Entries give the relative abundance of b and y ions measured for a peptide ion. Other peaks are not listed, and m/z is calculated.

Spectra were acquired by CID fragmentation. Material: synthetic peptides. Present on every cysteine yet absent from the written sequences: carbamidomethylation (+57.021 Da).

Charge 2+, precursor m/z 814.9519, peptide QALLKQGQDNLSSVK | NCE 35
BEGIN PEAKS
246.181=2 (y2)
313.187=20 (b3)
333.213=9 (y3)
370.227=1 (b7^2)
420.245=16 (y4)
426.271=11 (b4)
434.256=1 (b8^2)
474.243=1 (y9^2)
533.329=10 (y5)
538.273=4 (y10^2)
554.366=9 (b5)
602.320=27 (y11^2)
605.333=2 (b11^2)
647.372=79 (y6)
658.862=28 (y12^2)
682.425=13 (b6)
692.365=4 (b13^2)
715.404=40 (y13^2)
739.446=6 (b7)
741.899=15 (b14^2)
750.923=20 (y14^2)
762.399=22 (y7)
867.505=6 (b8)
890.458=9 (y8)
947.479=100 (y9)
982.532=28 (b9)
1075.538=66 (y10)
1096.575=4 (b10)
1203.633=38 (y11)
1209.659=6 (b11)
1296.691=6 (b12)
1316.717=17 (y12)
1383.723=4 (b13)
1429.801=7 (y13)
1482.791=6 (b14)
1500.838=1 (y14)
END PEAKS

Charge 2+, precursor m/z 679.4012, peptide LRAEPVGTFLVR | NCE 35
BEGIN PEAKS
270.192=8 (b2)
274.187=1 (y2)
333.700=1 (b6^2)
341.230=4 (b3)
346.708=1 (y6^2)
362.211=1 (b7^2)
387.271=2 (y3)
396.242=1 (y7^2)
412.735=2 (b8^2)
444.769=2 (y8^2)
470.272=35 (b4)
486.269=3 (b9^2)
509.290=1 (y9^2)
534.340=3 (y4)
542.811=2 (b10^2)
544.809=1 (y10^2)
567.325=1 (b5)
592.345=1 (b11^2)
622.859=3 (y11^2)
635.388=4 (y5)
666.393=4 (b6)
692.409=10 (y6)
723.415=2 (b7)
791.477=3 (y7)
824.462=6 (b8)
888.530=100 (y8)
971.531=13 (b9)
1017.573=8 (y9)
1084.615=12 (b10)
1088.610=34 (y10)
1183.683=18 (b11)
1244.711=1 (y11)
END PEAKS

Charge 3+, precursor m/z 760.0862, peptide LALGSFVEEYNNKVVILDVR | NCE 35
BEGIN PEAKS
274.187=18 (y2)
298.213=5 (b3)
308.195=1 (y5^2)
355.234=3 (b4)
357.729=1 (y6^2)
389.214=5 (y3)
407.263=1 (y7^2)
442.266=3 (b5)
471.311=1 (y8^2)
502.298=10 (y4)
528.332=2 (y9^2)
585.354=7 (y10^2)
589.334=5 (b6)
615.382=24 (y5)
666.885=12 (y11^2)
688.403=5 (b7)
714.451=36 (y6)
731.407=13 (y12^2)
733.370=5 (b13^2)
782.904=17 (b14^2)
795.928=31 (y13^2)
813.519=10 (y7)
817.445=4 (b8)
832.438=18 (b15^2)
845.462=33 (y14^2)
888.980=11 (b16^2)
918.996=33 (y15^2)
941.614=1 (y8)
945.522=6 (b17^2)
946.488=7 (b9)
962.512=29 (y16^2)
1003.036=14 (b18^2)
1047.565=100 (y18^2)
1052.570=1 (b19^2)
1055.657=1 (y9)
1109.551=3 (b10)
1169.700=1 (y10)
1223.594=1 (b11)
1337.637=2 (b12)
1465.732=1 (b13)
1564.801=1 (b14)
1663.869=1 (b15)
END PEAKS

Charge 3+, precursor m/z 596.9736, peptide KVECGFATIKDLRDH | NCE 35
BEGIN PEAKS
179.110=1 (b3^2)
214.106=1 (y3^2)
228.171=3 (b2)
259.126=1 (b4^2)
270.648=3 (y4^2)
271.104=2 (y2)
328.162=5 (y5^2)
357.213=5 (b3)
361.171=1 (b6^2)
392.209=5 (y6^2)
396.689=1 (b7^2)
427.205=3 (y3)
447.213=4 (b8^2)
448.751=4 (y7^2)
499.275=4 (y8^2)
503.755=1 (b9^2)
517.244=2 (b4)
540.289=48 (y4)
574.265=5 (b5)
608.328=3 (y10^2)
625.316=38 (b11^2)
655.316=32 (y5)
681.858=2 (b12^2)
716.854=25 (y12^2)
721.334=5 (b6)
759.909=5 (b13^2)
781.375=76 (y13^2)
783.411=22 (y6)
792.371=6 (b7)
817.422=54 (b14^2)
830.909=100 (y14^2)
893.419=11 (b8)
896.495=4 (y7)
997.543=3 (y8)
1006.503=14 (b9)
1068.580=1 (y9)
1134.598=2 (b10)
1215.648=1 (y10)
1249.625=1 (b11)
1272.670=1 (y11)
1362.709=1 (b12)
1432.700=1 (y12)
END PEAKS

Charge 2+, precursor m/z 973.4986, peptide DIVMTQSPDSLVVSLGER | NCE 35
BEGIN PEAKS
304.162=1 (y2)
328.187=7 (b3)
361.183=16 (y3)
459.227=6 (b4)
474.267=9 (y4)
480.280=1 (y9^2)
537.793=1 (y10^2)
560.275=11 (b5)
561.299=63 (y5)
586.320=1 (y11^2)
660.367=42 (y6)
688.333=9 (b6)
693.865=2 (y13^2)
744.389=8 (y14^2)
759.436=26 (y7)
775.365=28 (b7)
809.909=35 (y15^2)
859.443=20 (y16^2)
872.418=8 (b8)
872.520=8 (y8)
959.552=11 (y9)
987.445=1 (b9)
1074.477=9 (b10)
1074.579=9 (y10)
1171.632=100 (y11)
1187.561=12 (b11)
1258.664=68 (y12)
1286.630=19 (b12)
1385.698=28 (b13)
1386.722=42 (y13)
1472.730=6 (b14)
1487.770=16 (y14)
1585.814=8 (b15)
1618.811=5 (y15)
1642.836=1 (b16)
1717.879=1 (y16)
1771.878=3 (b17)
1830.963=1 (y17)
END PEAKS

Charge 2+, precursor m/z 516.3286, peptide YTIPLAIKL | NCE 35
BEGIN PEAKS
222.663=1 (y4^2)
260.197=44 (y2)
265.118=13 (b2)
279.205=1 (y5^2)
327.731=2 (y6^2)
373.281=3 (y3)
378.202=4 (b3)
384.273=11 (y7^2)
444.318=6 (y4)
450.781=100 (b8^2)
475.255=1 (b4)
557.402=2 (y5)
588.339=3 (b5)
654.455=60 (y6)
659.376=4 (b6)
767.539=23 (y7)
772.460=35 (b7)
868.587=2 (y8)
900.555=13 (b8)
END PEAKS

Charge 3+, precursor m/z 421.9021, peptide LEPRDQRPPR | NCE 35
BEGIN PEAKS
175.119=1 (y1)
185.116=1 (y3^2)
243.134=1 (b2)
263.166=1 (y4^2)
272.172=1 (y2)
306.161=1 (b5^2)
327.196=100 (y5^2)
369.224=7 (y3)
370.190=2 (b6^2)
384.709=1 (y6^2)
448.241=1 (b7^2)
462.760=1 (y7^2)
496.288=1 (b4)
511.286=2 (y8^2)
525.326=1 (y4)
575.807=1 (y9^2)
611.315=56 (b5)
653.384=1 (y5)
739.373=1 (b6)
768.411=1 (y6)
END PEAKS

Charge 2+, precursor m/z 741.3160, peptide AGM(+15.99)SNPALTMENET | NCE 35
BEGIN PEAKS
249.108=2 (y2)
276.101=1 (b3)
363.133=5 (b4)
363.151=5 (y3)
477.176=22 (b5)
492.194=6 (y4)
574.229=4 (b6)
623.234=32 (y5)
645.266=19 (b7)
724.282=100 (y6)
758.350=70 (b8)
837.366=15 (y7)
859.398=31 (b9)
908.403=2 (y8)
990.438=14 (b10)
1005.456=49 (y9)
1119.481=10 (b11)
1119.499=10 (y10)
1206.531=1 (y11)
1233.524=3 (b12)
1362.566=2 (b13)
END PEAKS